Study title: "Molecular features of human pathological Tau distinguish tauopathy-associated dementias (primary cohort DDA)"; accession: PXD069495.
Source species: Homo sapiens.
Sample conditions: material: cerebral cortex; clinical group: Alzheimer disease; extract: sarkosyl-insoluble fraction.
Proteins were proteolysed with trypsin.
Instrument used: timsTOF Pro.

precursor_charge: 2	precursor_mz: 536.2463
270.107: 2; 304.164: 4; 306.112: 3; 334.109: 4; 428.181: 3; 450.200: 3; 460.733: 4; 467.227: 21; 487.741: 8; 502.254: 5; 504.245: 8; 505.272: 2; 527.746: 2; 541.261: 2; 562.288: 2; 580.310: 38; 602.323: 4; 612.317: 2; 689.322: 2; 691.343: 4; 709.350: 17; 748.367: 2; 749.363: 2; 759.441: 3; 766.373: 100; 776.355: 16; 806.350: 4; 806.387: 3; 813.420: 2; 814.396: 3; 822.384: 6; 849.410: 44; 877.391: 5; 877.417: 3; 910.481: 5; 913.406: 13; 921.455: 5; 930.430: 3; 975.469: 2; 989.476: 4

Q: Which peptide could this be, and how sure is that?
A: SAM[Oxidation]GELYER (high)

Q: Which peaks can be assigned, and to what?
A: {"304.164": "y2", "467.227": "y3", "580.310": "y4", "709.350": "y5", "766.373": "y6", "913.406": "y7", "306.112": "b3", "450.200": "y3-NH3", "562.288": "y4-H2O", "691.343": "y5-H2O", "748.367": "y6-H2O", "849.410": "y7-CH4SO", "428.181": "b5-CH4SO", "541.261": "b6-CH4SO", "504.245": "precursor-CH4SO²⁺", "334.109": "int M[Oxidation]GE"}

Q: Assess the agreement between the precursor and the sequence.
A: Calculated m/z: 536.2424; error: +7.3 ppm.

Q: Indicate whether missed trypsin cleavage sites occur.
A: None were missed.